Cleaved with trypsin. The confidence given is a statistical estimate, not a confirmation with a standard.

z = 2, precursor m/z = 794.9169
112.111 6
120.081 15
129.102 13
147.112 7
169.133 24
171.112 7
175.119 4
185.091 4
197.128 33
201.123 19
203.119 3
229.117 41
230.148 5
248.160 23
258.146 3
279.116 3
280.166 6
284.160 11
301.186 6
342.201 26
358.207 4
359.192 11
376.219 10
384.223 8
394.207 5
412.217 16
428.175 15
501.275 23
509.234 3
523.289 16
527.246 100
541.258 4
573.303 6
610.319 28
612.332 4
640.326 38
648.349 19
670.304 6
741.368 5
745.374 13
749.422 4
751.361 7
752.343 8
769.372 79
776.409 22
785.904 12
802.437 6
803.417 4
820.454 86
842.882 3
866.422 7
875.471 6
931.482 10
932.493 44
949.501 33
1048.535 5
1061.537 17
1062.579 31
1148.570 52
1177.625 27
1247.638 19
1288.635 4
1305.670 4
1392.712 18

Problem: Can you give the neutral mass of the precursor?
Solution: Applying (m/z − 1.00728) × 2 yields 1587.819 Da.

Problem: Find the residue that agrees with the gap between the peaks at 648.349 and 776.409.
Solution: The gap comes to 128.060. The residue that fits is glutamine (Q), residue mass 128.059.

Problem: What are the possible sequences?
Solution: DIIVSEGVQFPASAR
Probability correct: 0.99

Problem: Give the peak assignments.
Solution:
m/z 120.081: immonium F
m/z 175.119: y1+
m/z 201.123: a2+
m/z 229.117: b2+
m/z 342.201: b3+
m/z 501.275: y5+
m/z 648.349: y6+
m/z 776.409: y7+
m/z 875.471: y8+
m/z 932.493: y9+
m/z 1061.537: y10+
m/z 1148.570: y11+
m/z 1247.638: y12+

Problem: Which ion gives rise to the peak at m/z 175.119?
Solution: Ion: y1+. m/z: 175.119. Corresponds to the last residue (R), charge 1+.